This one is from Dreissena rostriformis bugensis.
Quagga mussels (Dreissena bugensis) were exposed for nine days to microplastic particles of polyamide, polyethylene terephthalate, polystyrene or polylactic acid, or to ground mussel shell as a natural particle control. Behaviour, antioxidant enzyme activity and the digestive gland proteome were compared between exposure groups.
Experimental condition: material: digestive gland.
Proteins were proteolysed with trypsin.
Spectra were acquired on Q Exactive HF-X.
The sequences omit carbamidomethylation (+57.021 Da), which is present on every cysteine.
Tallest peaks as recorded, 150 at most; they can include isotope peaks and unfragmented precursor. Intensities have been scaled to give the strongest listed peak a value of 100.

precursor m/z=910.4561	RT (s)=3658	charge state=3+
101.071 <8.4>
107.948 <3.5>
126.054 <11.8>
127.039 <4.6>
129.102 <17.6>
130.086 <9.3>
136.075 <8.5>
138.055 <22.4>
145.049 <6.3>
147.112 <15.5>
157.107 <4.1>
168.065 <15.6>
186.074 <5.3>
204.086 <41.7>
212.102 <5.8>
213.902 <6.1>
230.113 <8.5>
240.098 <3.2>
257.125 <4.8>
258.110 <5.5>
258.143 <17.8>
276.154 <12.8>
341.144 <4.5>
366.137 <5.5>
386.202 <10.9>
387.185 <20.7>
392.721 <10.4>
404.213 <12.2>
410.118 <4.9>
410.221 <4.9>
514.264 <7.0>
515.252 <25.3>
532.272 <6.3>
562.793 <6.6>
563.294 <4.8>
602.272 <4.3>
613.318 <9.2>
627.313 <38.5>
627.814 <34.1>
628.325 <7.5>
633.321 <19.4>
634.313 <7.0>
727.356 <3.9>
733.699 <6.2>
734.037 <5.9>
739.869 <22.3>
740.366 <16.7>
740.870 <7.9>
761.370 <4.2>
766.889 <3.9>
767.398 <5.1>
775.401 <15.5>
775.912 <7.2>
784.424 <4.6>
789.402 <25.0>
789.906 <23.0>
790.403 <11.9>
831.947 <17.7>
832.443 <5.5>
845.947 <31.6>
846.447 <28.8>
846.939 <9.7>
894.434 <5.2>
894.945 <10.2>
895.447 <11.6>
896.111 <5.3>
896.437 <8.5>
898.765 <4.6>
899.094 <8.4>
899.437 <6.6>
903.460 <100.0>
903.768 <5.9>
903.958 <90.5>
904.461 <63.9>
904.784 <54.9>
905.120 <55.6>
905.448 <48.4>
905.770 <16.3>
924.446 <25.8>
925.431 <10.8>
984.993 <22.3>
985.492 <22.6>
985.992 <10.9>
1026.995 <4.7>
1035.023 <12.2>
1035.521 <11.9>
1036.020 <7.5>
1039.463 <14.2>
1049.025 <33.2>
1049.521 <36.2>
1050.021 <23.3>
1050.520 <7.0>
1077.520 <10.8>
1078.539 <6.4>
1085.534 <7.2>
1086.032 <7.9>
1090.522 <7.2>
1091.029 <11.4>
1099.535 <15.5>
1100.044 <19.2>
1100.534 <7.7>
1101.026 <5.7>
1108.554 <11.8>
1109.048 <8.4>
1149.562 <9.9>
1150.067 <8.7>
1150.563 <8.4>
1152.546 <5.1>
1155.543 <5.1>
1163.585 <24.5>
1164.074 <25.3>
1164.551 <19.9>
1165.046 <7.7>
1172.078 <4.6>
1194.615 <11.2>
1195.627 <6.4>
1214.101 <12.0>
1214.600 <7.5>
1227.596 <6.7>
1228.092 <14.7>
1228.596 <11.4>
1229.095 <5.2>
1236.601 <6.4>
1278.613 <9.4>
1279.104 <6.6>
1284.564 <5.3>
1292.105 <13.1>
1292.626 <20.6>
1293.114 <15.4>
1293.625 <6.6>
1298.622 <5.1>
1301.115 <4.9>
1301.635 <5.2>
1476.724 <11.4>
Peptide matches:
* RQTEIRPGGEEPQVIDYQTQQEK: 0.99
Mods: none | Formula: C115H185N35O42 | Calculated monoisotopic mass: 2728.3416 Da | Explained intensity: 68% | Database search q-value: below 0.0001 | From protein: Acyl-coenzyme A oxidase (DPMN_183113, A0A9D4DHL7) | Location: 336-358 | Stretches of unproven order: R1-E4, I5-R6, P7-E10, P12-Q13
Fragment assignments:
* 147.112 = y1
* 276.154 = y2
* 404.213 = y3
* 532.272 = y4
* 633.321 = y5
* 761.370 = y6
* 924.446 = y7
* 1039.463 = y8
* 1152.546 = y9
* 1476.724 = y12
* 515.252 = b4
* 392.721 = b6²⁺
* 562.793 = b10²⁺
* 627.313 = b11²⁺
* 739.869 = b13²⁺
* 789.402 = b14²⁺
* 845.947 = b15²⁺
* 903.460 = b16²⁺
* 984.993 = b17²⁺
* 1049.025 = b18²⁺
* 1099.535 = b19²⁺
* 1163.585 = b20²⁺
* 1227.596 = b21²⁺
* 1292.105 = b22²⁺
* 129.102 = y1-H2O
* 130.086 = y1-NH3
* 258.143 = y2-H2O
* 386.202 = y3-H2O
* 387.185 = y3-NH3
* 514.264 = y4-H2O
* 1214.101 = y21-H2O²⁺
* 1278.613 = y22-NH3²⁺
* 767.398 = b6-NH3
* 1236.601 = b11-NH3
* 894.945 = b16-NH3²⁺
* 1090.522 = b19-H2O²⁺
* 1091.029 = b19-NH3²⁺
* 904.784 = parent-NH3³⁺
* 212.102 = int PGG
* 230.113 = int QT
* 257.125 = int QQ
* 341.144 = int PGGE
* 101.071 = imm Q
* 136.075 = imm Y
* 563.294 = b10²⁺ 13C
* 627.814 = b11²⁺ 13C
* 740.366 = b13²⁺ 13C
* 740.870 = b13²⁺ 13C2
* 789.906 = b14²⁺ 13C
* 790.403 = b14²⁺ 13C2
* 846.447 = b15²⁺ 13C
* 895.447 = b16-NH3²⁺ 13C
* 903.958 = b16²⁺ 13C
* 904.461 = b16²⁺ 13C2
* 905.120 = parent-NH3³⁺ 13C
* 905.448 = parent-NH3³⁺ 13C2
* 985.492 = b17²⁺ 13C
* 985.992 = b17²⁺ 13C2
* 1049.521 = b18²⁺ 13C
* 1050.021 = b18²⁺ 13C2
* 1050.520 = b18²⁺ 13C3
* 1100.044 = b19²⁺ 13C
* 1214.600 = y21-H2O²⁺ 13C
* 1228.092 = b21²⁺ 13C
* 1228.596 = b21²⁺ 13C2
* 1229.095 = b21²⁺ 13C3